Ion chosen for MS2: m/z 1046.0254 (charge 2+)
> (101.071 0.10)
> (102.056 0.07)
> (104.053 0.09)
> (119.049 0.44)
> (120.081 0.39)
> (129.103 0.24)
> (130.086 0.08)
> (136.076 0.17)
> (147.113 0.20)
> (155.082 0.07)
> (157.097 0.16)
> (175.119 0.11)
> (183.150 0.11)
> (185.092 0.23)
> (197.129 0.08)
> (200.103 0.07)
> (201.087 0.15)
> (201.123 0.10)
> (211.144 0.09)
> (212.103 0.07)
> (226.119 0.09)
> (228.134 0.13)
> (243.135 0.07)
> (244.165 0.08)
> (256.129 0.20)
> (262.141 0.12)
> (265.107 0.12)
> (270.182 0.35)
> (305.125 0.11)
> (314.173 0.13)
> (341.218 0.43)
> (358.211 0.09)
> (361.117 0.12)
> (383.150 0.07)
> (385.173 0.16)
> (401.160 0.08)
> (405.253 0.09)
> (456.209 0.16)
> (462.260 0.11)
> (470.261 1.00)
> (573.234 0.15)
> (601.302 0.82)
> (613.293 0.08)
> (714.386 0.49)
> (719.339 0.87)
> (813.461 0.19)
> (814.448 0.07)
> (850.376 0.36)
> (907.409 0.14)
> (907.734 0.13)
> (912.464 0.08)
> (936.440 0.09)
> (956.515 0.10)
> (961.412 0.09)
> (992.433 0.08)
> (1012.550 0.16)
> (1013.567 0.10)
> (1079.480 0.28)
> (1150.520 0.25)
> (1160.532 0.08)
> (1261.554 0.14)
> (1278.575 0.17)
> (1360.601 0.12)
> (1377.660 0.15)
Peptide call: (+43.01)-LLAEMLVQATQMPC(+57.02)SLDK (confident)
Modifications: carbamylation on the N-terminus and carbamidomethylation on C14
Bonds covered: 14 of 17
Species: Homo sapiens
Precursor neutral mass: 2090.036 Da
Order not fixed by the main ion series: T10-Q11, P13-C14, S15-L16
Annotation: 101.07 [imm Q], 102.06 [imm E], 104.05 [imm M], 129.10 [a1], 130.09 [y1-NH3], 147.11 [y1], 157.10 [b1], 200.10 [internal QA], 201.09 [internal AE], 201.12 [internal SL], 228.13 [internal VQ], 262.14 [y2], 270.18 [b2], 314.17 [internal LAE], 341.22 [b3], 462.26 [y4], 470.26 [b4], 573.23 [internal PC(+57.02)SLD], 601.30 [b5], 714.39 [b6], 719.34 [y6], 813.46 [b7], 850.38 [y7], 961.41 [y8-NH3], 1012.55 [b9], 1079.48 [y9], 1150.52 [y10], 1261.55 [y11-NH3], 1278.58 [y11], 1377.66 [y12]

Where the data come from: Biological source: Homo sapiens. Recorded for this sample: material: cell line; strain: SNU119. Digestion of the proteins employed trypsin. Fragmentation mode: HCD.